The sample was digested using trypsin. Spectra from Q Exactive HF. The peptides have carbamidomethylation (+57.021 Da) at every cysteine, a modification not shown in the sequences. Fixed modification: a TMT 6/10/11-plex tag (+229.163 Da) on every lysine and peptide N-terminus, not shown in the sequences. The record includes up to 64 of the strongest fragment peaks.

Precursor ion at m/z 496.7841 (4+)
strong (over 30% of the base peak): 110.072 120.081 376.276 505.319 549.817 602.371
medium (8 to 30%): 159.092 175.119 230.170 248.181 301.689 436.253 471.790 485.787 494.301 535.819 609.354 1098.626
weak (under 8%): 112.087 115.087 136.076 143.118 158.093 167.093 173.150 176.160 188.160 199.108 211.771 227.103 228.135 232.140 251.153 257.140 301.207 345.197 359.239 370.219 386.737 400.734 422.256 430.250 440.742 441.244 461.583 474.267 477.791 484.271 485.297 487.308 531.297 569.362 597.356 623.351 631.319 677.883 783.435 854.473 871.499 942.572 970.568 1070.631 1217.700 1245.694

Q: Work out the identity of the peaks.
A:
ion	m/z
imm. H	110.072
imm. R-NH3	112.087
imm. F	120.081
imm. W	159.092
PE-CO internal	199.108
PE internal	227.103
VQ internal	228.135
tag ion	230.170
b2++	251.153
y3++	301.689
b1+	345.197
y4++	370.219
y1+	376.276
b4++	400.734
b5++	436.253
b2-NH3+	484.271
b6++	485.787
y2-H2O+	487.308
y2+	505.319
b7++	549.817
b3-NH3+	597.356
y3+	602.371
b8++	623.351
b4-NH3+	783.435
b5-NH3+	854.473
b5+	871.499
a6+	942.572
b6+	970.568
a7+	1070.631
b7+	1098.626
a8+	1217.700
b8+	1245.694

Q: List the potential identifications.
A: DRLWAVQFHPEK
Reliability: 99%
Other candidates: none in contention

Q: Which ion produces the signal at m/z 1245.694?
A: m/z 1245.694 is labelled b8+, which refers to the first 8 residues (DRLWAVQF), charge 1+.

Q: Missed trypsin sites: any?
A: Number missed: 1, directly after R2.

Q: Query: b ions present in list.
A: b1, b2, b4, b5, b6, b7 and b8.

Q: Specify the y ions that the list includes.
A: y1, y2, y3 and y4.